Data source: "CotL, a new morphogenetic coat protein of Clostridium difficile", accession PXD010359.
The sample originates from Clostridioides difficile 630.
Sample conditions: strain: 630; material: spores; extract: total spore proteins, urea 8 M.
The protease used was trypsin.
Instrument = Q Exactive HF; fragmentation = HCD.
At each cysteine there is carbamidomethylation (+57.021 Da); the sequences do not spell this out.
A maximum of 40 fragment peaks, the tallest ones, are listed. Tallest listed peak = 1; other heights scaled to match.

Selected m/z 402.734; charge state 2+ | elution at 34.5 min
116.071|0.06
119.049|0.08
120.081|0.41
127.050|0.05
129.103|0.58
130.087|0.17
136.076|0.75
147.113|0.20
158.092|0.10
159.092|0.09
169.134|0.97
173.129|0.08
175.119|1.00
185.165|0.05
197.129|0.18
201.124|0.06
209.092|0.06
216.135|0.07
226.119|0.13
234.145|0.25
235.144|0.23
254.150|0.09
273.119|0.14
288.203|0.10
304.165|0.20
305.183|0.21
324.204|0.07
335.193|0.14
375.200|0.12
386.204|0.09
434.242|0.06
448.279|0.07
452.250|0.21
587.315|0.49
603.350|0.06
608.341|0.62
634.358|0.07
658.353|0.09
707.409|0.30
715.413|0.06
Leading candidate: PVGVFASK
Confidence: very high
Runners-up: none found
PTMs: none | Share of listed intensity explained: 54% | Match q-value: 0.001 | Source protein: Hydroxyethylthiazole kinase (thiM, Q186F4) | Residues: 90-97 | Termini: one end was not made by the enzyme | Residues the ladder does not order: none
Ion assignments: y1 147.113, y2 234.145, y3 305.183, y4 452.250, y6 608.341, y7 707.409, b2 197.129, b3 254.150, b7 658.353, y1-H2O 129.103, y1-NH3 130.087, y2-H2O 216.135, y4-H2O 434.242, a2 169.134, internal GVF 304.165, internal GVFA 375.200, F immonium 120.081